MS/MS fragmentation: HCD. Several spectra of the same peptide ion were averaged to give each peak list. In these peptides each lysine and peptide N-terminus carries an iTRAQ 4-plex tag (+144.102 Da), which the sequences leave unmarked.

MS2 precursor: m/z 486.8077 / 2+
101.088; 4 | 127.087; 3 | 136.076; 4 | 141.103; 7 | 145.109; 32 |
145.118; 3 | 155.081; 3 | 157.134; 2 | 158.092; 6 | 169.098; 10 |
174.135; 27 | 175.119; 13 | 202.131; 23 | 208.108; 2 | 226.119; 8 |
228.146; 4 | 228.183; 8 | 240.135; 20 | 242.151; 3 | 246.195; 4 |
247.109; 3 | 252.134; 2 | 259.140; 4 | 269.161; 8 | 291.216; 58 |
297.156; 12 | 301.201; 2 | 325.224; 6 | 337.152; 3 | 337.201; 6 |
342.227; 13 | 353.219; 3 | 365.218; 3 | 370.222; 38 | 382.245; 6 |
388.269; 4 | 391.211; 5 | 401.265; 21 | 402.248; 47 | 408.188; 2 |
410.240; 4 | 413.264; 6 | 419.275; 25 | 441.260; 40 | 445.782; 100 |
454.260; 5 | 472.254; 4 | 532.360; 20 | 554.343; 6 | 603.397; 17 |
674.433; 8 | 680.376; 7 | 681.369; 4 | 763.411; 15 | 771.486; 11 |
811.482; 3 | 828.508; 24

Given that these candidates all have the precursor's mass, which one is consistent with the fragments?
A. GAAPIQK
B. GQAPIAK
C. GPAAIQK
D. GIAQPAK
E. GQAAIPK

C

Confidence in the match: 0.99
Ions assigned: int(PA-CO) = 141.103, whole tag = 145.109, int(PA) = 169.098, a1+ = 174.135, b1+ = 202.131, int(PAA) = 240.135, int(IQ) = 242.151, y1+ = 291.216, a3+ = 342.227, int(PAAI) = 353.219, b3+ = 370.222, y2-H2O+ = 401.265, y2-NH3+ = 402.248, a4+ = 413.264, y2+ = 419.275, b4+ = 441.260, y3+ = 532.360, b5+ = 554.343, y4+ = 603.397, y5+ = 674.433, y6+ = 771.486